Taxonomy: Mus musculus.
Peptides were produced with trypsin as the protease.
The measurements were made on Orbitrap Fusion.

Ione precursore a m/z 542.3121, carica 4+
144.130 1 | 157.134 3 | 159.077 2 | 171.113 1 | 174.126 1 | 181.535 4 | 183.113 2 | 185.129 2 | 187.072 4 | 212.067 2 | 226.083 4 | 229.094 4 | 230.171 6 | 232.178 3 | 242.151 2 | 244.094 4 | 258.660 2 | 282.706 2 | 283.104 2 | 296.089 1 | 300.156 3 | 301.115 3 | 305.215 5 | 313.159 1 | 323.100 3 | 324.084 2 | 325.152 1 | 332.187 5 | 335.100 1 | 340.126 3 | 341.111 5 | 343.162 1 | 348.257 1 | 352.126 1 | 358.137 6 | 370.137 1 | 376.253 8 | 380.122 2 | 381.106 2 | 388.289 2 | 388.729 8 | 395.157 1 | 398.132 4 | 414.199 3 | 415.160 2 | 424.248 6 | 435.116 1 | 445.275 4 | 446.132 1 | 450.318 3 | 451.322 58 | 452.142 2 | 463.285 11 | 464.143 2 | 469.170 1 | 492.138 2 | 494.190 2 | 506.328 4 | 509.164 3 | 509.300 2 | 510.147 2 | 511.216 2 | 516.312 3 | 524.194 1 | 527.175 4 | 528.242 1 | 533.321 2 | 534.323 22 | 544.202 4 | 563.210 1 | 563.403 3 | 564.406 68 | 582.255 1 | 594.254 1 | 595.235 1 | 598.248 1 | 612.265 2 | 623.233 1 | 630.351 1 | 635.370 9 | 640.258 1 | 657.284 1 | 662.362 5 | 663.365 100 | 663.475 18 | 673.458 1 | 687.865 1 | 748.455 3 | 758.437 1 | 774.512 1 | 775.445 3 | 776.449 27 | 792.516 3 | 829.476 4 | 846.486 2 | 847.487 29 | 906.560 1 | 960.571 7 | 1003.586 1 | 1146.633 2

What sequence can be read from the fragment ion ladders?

Precursor neutral mass is 2165.219 Da (m/z 542.3121, charge state 4+).

y series | from C-terminus | start H2O + H+ (19.018):
y1 451.322: +432.304 = K(+304.21)
y2 564.406: +113.084 = L/I
y3 663.475: +99.069 = V
y4 792.516: +129.041 = E
y5 906.560: +114.044 = N
How far from the last y ion to MH+? 1259.67 = a gap, left open

b series, read from the N-terminus, starting from a proton (1.007):
b1 376.253: +375.246 = A with the terminal +304.21
b2 463.285: +87.032 = S
b3 534.323: +71.038 = A
b4 663.365: +129.042 = E
b5 776.449: +113.084 = L/I
b6 847.487: +71.038 = A
b7 960.571: +113.084 = L/I
b ion 1146.633: +186.062 = possibly W, or A + D, or E + G (order not shown)

From b 1146.633, y 906.560 and the neutral mass: 114.04 = N

These steps get as far as (+304.21)-ASAELAL<gap 186.062>NNEVLK(+304.21), leaving the gaps open. Read L as L or I.

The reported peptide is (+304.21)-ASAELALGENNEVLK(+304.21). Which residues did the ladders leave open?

GE accounts for the 186.062 gap (calc. 186.064).
Whole peptide: calculated 2165.219 Da, measured 2165.219.

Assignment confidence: 99%
Fragment annotation: 157.134 (LA-CO internal), 159.077 (SA internal), 171.113 (LG internal), 185.129 (LA internal), 187.072 (GE internal), 226.083 (EN-H2O internal), 229.094 (NN internal), 242.151 (ALG internal), 244.094 (EN internal), 282.706 (y2^2), 283.104 (GEN-H2O internal), 300.156 (LGE internal), 301.115 (GEN internal), 305.215 (cleaved tag), 325.152 (NEV-H2O internal), 340.126 (ENN-H2O internal), 343.162 (NEV internal), 348.257 (a1), 358.137 (ENN internal), 376.253 (b1), 414.199 (LGEN internal), 415.160 (GENN internal), 445.275 (b2-H2O), 451.322 (y1), 463.285 (b2), 506.328 (a3), 516.312 (b3-H2O), 534.323 (b3), 564.406 (y2), 635.370 (a4), 663.365 (b4), 663.475 (y3), 748.455 (a5), 758.437 (b5-H2O), 774.512 (y4-H2O), 776.449 (b5), 792.516 (y4), 829.476 (b6-H2O), 847.487 (b6), 906.560 (y5), 960.571 (b7), 1003.586 (y6-NH3), 1146.633 (b9)